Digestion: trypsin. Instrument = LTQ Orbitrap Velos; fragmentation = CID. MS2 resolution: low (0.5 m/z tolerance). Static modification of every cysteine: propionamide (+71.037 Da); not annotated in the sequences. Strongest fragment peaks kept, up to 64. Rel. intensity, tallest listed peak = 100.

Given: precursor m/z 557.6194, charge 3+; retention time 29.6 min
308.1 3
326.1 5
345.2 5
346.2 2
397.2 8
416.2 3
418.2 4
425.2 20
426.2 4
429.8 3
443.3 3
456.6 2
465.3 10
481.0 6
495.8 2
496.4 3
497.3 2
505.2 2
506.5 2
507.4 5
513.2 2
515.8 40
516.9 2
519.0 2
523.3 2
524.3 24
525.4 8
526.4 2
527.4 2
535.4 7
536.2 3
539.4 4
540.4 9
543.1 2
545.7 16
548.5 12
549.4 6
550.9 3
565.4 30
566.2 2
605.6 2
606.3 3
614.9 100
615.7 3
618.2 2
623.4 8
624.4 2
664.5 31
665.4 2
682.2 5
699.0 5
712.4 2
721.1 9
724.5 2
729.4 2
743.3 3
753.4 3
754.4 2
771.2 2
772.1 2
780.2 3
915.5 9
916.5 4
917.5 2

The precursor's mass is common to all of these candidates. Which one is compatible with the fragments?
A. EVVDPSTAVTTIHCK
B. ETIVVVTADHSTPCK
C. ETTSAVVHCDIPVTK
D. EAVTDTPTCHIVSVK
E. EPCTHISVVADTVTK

B, sequence ETIVVVTADHSTPCK. Matched b and y ions: 5 for A, 13 for B, 3 for C, 5 for D and 4 for E.

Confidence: 99%
Assigned peaks:
614.9 → y11^2+
515.8 → y9^2+
664.5 → y12^2+
565.4 → y10^2+
524.3 → b5-H2O or b10-H2O^2+
425.2 → b4-H2O
465.3 → y8^2+
721.1 → y13^2+
623.4 → b6-H2O
426.2 → b4-H2O M+1
418.2 → y3
429.8 → y7^2+
743.3 → y6
606.3 → y5
443.3 → b4
624.4 → b6-H2O M+1